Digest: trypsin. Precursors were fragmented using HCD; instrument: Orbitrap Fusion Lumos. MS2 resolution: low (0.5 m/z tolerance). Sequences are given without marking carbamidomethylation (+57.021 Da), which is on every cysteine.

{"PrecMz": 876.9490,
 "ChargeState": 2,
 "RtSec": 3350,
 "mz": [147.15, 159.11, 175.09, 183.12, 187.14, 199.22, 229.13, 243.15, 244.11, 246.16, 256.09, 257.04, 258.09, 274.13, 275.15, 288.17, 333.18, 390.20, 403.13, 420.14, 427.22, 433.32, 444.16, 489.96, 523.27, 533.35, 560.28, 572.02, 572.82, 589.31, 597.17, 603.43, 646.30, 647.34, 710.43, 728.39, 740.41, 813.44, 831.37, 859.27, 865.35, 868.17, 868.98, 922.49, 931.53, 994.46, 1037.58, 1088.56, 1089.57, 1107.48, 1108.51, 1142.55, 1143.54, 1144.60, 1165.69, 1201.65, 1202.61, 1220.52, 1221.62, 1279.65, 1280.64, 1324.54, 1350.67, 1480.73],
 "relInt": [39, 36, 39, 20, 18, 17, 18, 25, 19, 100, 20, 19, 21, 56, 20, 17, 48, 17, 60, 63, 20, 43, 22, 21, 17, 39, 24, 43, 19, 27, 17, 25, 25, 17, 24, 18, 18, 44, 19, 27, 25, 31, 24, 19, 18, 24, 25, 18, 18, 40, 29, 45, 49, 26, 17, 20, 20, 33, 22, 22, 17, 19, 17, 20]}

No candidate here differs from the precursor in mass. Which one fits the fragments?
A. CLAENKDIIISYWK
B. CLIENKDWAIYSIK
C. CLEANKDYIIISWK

CLEANKDYIIISWK, listed as C. Compare the matched b and y ions: 10 for A, 3 for B and 18 for C.

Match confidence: 90%
Fragment ions: 147.15 y1+; 159.11 imm. W; 246.16 a2+; 256.09 b2-H2O+; 274.13 b2+; 333.18 y2+; 403.13 b3+; 420.14 y3+; 533.35 y4+; 560.28 a5+; 646.30 y5+; 740.41 y12++; 813.44 b7-H2O+; 831.37 b7+; 868.17 p-H2O++; 922.49 y7+; 994.46 b8+; 1037.58 y8+; 1107.48 b9+; 1108.51 b9+ isotope; 1165.69 y9+; 1202.61 b10-H2O+; 1220.52 b10+; 1221.62 b10+ isotope; 1279.65 y10+; 1280.64 y10+ isotope; 1350.67 y11+